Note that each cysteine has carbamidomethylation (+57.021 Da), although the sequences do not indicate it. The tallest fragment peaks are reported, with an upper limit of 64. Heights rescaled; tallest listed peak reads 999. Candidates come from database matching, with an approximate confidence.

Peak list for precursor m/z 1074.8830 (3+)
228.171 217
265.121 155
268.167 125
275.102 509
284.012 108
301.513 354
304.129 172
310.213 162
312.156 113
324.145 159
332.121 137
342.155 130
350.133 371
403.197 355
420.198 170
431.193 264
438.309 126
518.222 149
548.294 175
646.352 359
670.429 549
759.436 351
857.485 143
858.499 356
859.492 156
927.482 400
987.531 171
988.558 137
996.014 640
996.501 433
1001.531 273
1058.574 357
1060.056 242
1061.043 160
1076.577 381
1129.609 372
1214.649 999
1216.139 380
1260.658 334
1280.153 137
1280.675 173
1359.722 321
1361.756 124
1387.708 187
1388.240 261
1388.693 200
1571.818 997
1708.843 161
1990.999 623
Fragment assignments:
  228.171 internal VK
  265.121 a2
  275.102 b2-H2O
  310.213 internal PIV
  312.156 internal PDV
  332.121 b3-H2O
  350.133 b3
  420.198 internal PGAGH
  431.193 b4-H2O
  518.222 b5-H2O
  646.352 y6
  759.436 y7
  858.499 y8
  987.531 y9
  996.014 y20++
  1058.574 y10
  1060.056 y21++
  1129.609 y11
  1214.649 y24++
  1260.658 y12
  1280.153 y25++
  1359.722 y13
  1387.708 y27++
  1571.818 y15
  1708.843 y16
  1990.999 y20
Peptide candidates:
1. EYGVSQMPIVKPGAGHPDVMAAEVIGSVVER	near certain
Bonds covered: 16 of 30; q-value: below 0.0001; Protein: Cystathionine beta-synthase (OGH68_14155, A0ABY6I955); Precursor neutral mass: 3221.627 Da

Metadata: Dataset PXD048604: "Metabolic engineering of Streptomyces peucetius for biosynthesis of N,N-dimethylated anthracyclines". The sample derives from Streptomyces peucetius subsp. caesius. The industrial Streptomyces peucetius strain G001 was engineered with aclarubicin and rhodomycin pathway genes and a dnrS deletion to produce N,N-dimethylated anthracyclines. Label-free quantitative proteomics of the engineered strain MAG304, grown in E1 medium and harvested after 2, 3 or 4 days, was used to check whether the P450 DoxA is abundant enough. Digest: trypsin. Tandem mass spectra were obtained on Q Exactive HF by means of HCD fragmentation.